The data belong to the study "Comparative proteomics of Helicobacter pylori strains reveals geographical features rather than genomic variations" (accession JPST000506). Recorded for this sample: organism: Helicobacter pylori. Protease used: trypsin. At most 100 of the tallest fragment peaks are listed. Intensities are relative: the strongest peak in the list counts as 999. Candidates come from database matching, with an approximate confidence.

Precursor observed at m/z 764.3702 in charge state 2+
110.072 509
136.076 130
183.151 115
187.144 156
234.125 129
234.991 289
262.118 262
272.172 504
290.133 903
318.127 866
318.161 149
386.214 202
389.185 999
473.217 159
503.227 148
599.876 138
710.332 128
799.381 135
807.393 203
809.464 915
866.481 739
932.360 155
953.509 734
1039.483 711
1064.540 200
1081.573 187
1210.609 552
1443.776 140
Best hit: MWEQSGPGGVINPR
Match probability: 99%
Competing matches: none close
Mods: none
Chemical formula: C66H102N20O20S
Calculated mass: 1526.7300 Da
Error: -2.7 ppm
Share of listed intensity explained: 55%
Backbone bonds with an ion: 7 of 13
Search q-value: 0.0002
Residues whose order the peaks leave open: M1-W2, P7-I11, P13-R14
Annotated peaks: {"272.172": "y2", "290.133": "a2", "318.127": "b2", "386.214": "y3", "809.464": "y8", "866.481": "y9", "953.509": "y10", "1064.540": "y11-NH3", "1081.573": "y11", "1210.609": "y12"}